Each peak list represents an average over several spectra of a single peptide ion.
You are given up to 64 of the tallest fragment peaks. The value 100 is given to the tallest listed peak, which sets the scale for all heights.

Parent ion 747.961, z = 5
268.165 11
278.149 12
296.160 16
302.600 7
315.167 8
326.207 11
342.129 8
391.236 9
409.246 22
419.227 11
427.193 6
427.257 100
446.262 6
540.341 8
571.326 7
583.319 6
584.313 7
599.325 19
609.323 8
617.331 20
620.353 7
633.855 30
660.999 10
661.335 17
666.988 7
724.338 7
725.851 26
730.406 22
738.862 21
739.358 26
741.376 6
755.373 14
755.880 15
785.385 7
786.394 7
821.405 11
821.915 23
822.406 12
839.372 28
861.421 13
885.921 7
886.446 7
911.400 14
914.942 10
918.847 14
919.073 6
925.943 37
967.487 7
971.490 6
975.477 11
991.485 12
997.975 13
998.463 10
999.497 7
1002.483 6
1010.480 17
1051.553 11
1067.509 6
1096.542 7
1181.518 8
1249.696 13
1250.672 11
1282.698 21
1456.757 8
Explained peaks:
446.262  y4
609.323  y5
724.338  y6
839.372  y7
1067.509  y9
584.313  b6
755.373  b14^2
861.421  b16^2
925.943  b17^2
975.477  b18^2
315.167  y3-H2O
296.160  y5-H2O^2
999.497  y18-NH3^2
1002.483  b19-NH3^2
755.880  b14^2 isotope
Candidate: KAPTADLEDDRPSLPDEVALGVTYDN(deam)IDDYLEGK
Reliability: good, 90%
Mods: deamidation on N26; Molecular formula: C162H251N39O62; Monoisotopic mass: 3734.7687 Da; Intensity explained: 22%; Cleavages seen: 10 of 33; Organism: Escherichia coli; Residues the ladder does not order: K1-D6, L7-L14, P15-D16, A19-D25, N26-I27, L31-K34

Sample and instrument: Species: Escherichia coli. Fragmentation type: HCD.